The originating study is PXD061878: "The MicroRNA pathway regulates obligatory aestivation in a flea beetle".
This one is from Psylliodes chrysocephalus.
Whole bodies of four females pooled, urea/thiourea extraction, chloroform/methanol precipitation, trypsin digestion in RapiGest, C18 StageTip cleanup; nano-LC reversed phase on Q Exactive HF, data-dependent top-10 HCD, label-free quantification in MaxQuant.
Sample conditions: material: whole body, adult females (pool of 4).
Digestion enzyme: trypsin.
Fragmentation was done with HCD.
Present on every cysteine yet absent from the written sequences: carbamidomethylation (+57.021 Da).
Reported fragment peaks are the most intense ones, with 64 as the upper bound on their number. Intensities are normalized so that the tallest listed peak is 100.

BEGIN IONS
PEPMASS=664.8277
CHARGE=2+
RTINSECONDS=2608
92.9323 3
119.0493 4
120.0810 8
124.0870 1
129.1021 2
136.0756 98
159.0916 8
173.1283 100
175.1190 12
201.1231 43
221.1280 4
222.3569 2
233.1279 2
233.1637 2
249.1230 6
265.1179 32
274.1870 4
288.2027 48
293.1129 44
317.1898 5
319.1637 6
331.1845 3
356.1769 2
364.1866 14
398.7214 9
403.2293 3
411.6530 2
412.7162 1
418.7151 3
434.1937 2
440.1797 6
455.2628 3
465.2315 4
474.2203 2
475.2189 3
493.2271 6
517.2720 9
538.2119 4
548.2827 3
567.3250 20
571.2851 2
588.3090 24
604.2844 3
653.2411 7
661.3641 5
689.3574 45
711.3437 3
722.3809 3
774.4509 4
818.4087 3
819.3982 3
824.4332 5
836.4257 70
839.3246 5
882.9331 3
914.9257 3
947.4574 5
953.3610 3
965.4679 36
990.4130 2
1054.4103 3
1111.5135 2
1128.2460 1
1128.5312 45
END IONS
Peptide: SIYEFTANDIR
Probability: 0.99
Modifications: none
Formula: C59H89N15O20
Backbone bonds with an ion: 9 of 10
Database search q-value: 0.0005
Source protein: Glutathione peroxidase (PSYICH_LOCUS2376, A0A9P0CMV6)
Protein positions: 58-68
Observed mass: 1327.641 Da
Stretches of unproven order: S1-I2
Labelled peaks:
y1	175.1190
y2	288.2027
y3	403.2293
y4	517.2720
y5	588.3090
y6	689.3574
y7	836.4257
y7^2+	418.7151
y8	965.4679
y9	1128.5312
b2	201.1231
b3	364.1866
b4	493.2271
y5-NH3	571.2851
y7-H2O	818.4087
y7-NH3	819.3982
y8-H2O	947.4574
y9-NH3	1111.5135
b4-H2O	475.2189
a2	173.1283
a4	465.2315
internal FT-CO	221.1280
internal FT	249.1230
internal YE-CO	265.1179
internal YE	293.1129
internal YEF	440.1797
immonium F	120.0810
immonium Y	136.0756